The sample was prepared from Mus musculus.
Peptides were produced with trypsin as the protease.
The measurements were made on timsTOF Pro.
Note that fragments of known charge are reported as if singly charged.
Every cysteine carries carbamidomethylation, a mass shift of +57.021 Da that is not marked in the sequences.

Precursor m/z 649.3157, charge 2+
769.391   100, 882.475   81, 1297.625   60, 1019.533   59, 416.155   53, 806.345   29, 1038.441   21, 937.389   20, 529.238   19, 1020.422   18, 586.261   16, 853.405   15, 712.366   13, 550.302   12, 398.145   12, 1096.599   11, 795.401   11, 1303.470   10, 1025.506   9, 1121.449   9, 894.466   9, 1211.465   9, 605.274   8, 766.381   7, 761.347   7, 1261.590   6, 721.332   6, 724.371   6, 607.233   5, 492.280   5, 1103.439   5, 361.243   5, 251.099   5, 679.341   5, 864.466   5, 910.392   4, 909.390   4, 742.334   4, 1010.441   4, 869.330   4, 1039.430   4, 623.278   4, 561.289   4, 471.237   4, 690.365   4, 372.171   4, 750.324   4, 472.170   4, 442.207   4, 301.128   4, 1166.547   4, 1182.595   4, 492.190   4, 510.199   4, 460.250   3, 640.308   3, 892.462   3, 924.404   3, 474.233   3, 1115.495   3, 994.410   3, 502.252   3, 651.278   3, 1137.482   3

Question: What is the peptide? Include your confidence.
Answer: DYHLGYGMTIK
Posterior probability: 99%
Runners-up: nothing close

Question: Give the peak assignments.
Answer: 361.243: y3, 492.280: y4, 712.366: y6, 769.391: y7, 882.475: y8, 1019.533: y9, 1182.595: y10, 416.155: b3, 529.238: b4, 586.261: b5, 806.345: b7, 937.389: b8, 1038.441: b9, 864.466: y8-H2O, 398.145: b3-H2O, 1020.422: b9-H2O, 251.099: a2, 909.390: a8, 1010.441: a9, 640.308: prec-H2O²⁺, 1297.625: prec, 301.128: int. YH, 471.237: int. YHLG, 910.392: a8 isotope

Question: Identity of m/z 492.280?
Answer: The ion y4 accounts for m/z 492.280: the last 4 residues (MTIK), charge 1+.

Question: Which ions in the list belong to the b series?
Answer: b3, b4, b5, b7, b8 and b9.

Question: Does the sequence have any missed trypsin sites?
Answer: Missed cleavages: none.